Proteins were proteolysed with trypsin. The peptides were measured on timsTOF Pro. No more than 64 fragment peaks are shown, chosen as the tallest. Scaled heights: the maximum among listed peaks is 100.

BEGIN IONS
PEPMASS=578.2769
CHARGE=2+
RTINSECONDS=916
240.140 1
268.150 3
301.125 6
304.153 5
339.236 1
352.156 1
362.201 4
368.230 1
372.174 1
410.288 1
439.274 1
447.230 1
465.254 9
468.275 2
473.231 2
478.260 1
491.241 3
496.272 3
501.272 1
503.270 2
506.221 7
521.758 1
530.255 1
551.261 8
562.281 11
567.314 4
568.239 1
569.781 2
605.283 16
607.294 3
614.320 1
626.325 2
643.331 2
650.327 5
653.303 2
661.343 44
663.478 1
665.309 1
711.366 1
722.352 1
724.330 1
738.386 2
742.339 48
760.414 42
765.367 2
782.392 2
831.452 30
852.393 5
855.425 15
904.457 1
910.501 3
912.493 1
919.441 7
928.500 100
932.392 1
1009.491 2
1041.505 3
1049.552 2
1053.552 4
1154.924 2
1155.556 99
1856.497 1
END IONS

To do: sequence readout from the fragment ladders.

Precursor m/z 578.2769 at 2+ works out to 1154.539 Da neutral mass.

y series from the C-terminal end, starting value H2O + H+ (19.018):
y? 506.221: +487.203 = a stretch that the mass alone does not identify
y? 605.283: +99.062 = V
y? 742.339: +137.056 = H
y? 855.425: +113.086 = L/I
y? 1041.505: +186.080 = W
From the final y ion to the full peptide (MH+): 114.04 = tentatively N, or G + G

b fragments, read from the N-terminus, starting with one proton (1.007):
b? 301.125: +300.118 = tentatively H + Y, or N + W, order unknown
b? 551.261: +250.136 = tentatively H + L/I, order unknown
b? 650.327: +99.066 = V
b? 852.393: +202.066 = tentatively A + M, or D + S, order unknown
Gap between the last b ion and the whole peptide (MH+, less water): 285.14 = tentatively E + R, or V + W, order unknown

Result: {114.04}WLHV{202.066}{285.14}, incomplete where a mass is shown. L stands for leucine or isoleucine, which have the same mass.

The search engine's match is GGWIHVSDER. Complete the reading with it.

The gap of 114.04 is GG, calculated 114.043.
The gap of 202.066 is SD, calculated 202.059.
The gap of 285.14 is ER, calculated 285.144.
Peptide mass: 1154.547 Da (calculated).

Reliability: near certain, 99%
Marked peaks: y4+ 506.221; y5+ 605.283; y6+ 742.339; y7+ 855.425; y8+ 1041.505; b3+ 301.125; b5+ 551.261; b6+ 650.327; b8+ 852.393; y6-H2O+ 724.330
Probably mixed in: EVPAVVAESQK, charge 2, m/z 578.81; its peaks: y3+ 362.201; y4+ 491.241; b5+ 496.272; y5+ 562.281; y6+ 661.343; y7+ 760.414; y8+ 831.452; y9+ 928.500